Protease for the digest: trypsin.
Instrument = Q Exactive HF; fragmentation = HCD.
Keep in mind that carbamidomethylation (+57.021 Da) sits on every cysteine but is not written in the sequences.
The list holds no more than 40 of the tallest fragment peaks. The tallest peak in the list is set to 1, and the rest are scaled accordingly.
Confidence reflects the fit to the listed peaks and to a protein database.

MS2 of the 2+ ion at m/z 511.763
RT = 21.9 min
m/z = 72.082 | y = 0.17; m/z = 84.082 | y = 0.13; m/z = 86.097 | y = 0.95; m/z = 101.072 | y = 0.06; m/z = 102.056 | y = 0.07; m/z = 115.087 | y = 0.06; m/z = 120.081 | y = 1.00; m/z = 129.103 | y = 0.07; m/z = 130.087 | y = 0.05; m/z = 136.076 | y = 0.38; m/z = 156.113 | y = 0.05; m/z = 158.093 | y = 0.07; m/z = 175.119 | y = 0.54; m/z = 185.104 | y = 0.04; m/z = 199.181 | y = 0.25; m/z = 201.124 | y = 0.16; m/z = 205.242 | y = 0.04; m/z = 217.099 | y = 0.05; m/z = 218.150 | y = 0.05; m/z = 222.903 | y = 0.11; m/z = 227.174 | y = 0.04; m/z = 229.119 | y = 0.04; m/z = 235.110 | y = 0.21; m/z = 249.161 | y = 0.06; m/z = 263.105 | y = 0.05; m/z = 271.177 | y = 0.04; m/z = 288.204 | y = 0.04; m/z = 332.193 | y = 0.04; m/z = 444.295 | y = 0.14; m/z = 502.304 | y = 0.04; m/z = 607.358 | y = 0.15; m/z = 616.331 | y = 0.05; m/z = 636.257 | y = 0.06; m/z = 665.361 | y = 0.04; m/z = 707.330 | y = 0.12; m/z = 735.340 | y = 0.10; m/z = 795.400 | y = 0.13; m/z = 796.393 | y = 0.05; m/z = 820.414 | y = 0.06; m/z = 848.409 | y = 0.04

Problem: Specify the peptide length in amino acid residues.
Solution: 8 residues long.

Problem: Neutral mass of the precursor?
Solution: It comes to 1021.511 Da, via (m/z − 1.00728) × 2.

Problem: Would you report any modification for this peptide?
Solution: Yes (formylation on the N-terminus).

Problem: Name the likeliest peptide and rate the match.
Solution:
1. [Formyl]-RACYGVLR, good, 85%
2. anything else, speculative, 15%

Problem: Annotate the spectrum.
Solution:
m/z 175.119: y1
m/z 288.204: y2
m/z 444.295: y4
m/z 607.358: y5
m/z 185.104: b1
m/z 636.257: b5
m/z 848.409: b7
m/z 158.093: y1-NH3
m/z 271.177: y2-NH3
m/z 820.414: a7
m/z 72.082: immonium V
m/z 86.097: immonium L/I
m/z 136.076: immonium Y

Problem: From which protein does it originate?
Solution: 40S ribosomal protein S3 (SMACR_01921, A0A8S8ZF38), residues 120 to 127.

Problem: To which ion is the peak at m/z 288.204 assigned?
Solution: That peak, m/z 288.204, is y2: the last 2 residues (LR), charge 1+.

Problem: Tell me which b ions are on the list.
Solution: b1, b5 and b7.

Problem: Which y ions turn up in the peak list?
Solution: y1, y2, y4 and y5.